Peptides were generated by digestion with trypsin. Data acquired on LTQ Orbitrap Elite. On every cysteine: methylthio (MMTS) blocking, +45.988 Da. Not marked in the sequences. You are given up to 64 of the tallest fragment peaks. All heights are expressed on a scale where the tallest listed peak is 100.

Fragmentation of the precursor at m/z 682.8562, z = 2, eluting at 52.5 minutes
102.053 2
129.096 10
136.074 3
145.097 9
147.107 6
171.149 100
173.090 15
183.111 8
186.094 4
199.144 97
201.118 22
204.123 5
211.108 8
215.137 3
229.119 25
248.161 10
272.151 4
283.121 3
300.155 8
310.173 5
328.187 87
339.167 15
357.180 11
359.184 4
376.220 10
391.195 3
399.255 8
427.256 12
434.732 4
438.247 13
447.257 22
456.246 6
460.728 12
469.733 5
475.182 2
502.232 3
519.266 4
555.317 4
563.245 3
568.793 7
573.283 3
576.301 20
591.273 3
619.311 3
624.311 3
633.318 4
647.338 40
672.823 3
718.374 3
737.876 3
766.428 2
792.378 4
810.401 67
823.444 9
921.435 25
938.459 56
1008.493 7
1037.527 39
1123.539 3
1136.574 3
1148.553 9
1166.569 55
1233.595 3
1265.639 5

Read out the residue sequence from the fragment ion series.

Taking the precursor at m/z 682.8562 with its charge of 2+, we get a neutral mass of 1363.698 Da.

y ions read from the C-terminal end; the starting point is water plus a proton (19.018):
y2 248.161: +229.143 = a gap consistent with K + T
y3 376.220: +128.059 = Q
y4 447.257: +71.037 = A
y5 576.301: +129.044 = E
y6 647.338: +71.037 = A
y7 810.401: +163.063 = Y
y8 938.459: +128.058 = Q
y9 1037.527: +99.068 = V
y10 1166.569: +129.042 = E
y11 1265.639: +99.070 = V
MH+ exceeds the last y ion by 99.07, corresponding to V

Start at 1.007 (a proton) and follow the b series from the N-terminus:
b2 199.144: +198.137 = tentatively V + V
b3 328.187: +129.043 = E
b4 427.256: +99.069 = V
b5 555.317: +128.061 = Q
b6 718.374: +163.057 = Y

Combined: VVEVQYAEAQ(229.143 Da). These steps give only the mass of each gap.

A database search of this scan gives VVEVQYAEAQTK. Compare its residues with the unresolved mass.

TK accounts for the 229.143 gap (calc. 229.143).
Peptide mass: 1363.698 Da (calculated).

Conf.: almost certain
Annotated peaks: 248.16 = y2 | 376.22 = y3 | 447.26 = y4 | 576.30 = y5 | 647.34 = y6 | 810.40 = y7 | 938.46 = y8 | 469.73 = y8++ | 1037.53 = y9 | 519.27 = y9++ | 1166.57 = y10 | 1265.64 = y11 | 633.32 = y11++ | 199.14 = b2 | 328.19 = b3 | 427.26 = b4 | 555.32 = b5 | 718.37 = b6 | 921.44 = y8-NH3 | 460.73 = y8-H2O++ | 1148.55 = y10-H2O | 310.17 = b3-H2O | 171.15 = a2 | 211.11 = internal-VE-H2O | 229.12 = internal-VE | 339.17 = internal-EVQ-H2O | 357.18 = internal-EVQ | 391.20 = internal-VQY | 456.25 = internal-VEVQ | 136.07 = imm(Y)